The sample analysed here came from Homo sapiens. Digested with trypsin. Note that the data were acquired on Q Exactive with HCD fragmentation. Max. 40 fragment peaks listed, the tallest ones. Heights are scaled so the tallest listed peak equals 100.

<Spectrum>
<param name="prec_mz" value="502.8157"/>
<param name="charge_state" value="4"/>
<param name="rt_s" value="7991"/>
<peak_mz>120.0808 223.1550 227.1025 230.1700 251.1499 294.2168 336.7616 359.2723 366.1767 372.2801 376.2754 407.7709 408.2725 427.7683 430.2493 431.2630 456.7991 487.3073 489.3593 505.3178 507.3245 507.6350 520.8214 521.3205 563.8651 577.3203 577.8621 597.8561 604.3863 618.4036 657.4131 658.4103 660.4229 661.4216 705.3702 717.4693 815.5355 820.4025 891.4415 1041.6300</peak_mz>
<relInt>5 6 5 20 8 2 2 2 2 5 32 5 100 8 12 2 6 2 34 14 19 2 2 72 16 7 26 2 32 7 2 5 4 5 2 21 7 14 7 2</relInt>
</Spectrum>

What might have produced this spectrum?
* (tmt)-K(tmt)LDPELHLDIK(tmt): 99%

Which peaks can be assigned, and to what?
223.1550 (internal-LH-CO), 227.1025 (internal-PE), 230.1700 (tag ion), 251.1499 (internal-LH), 294.2168 (b1++), 366.1767 (internal-HLD), 376.2754 (y1), 408.2725 (b3++), 427.7683 (y5++), 431.2630 (b7+++), 456.7991 (b4++), 489.3593 (y2), 521.3205 (b5++), 577.8621 (b6++), 604.3863 (y3), 717.4693 (y4), 815.5355 (b3), 1041.6300 (b5)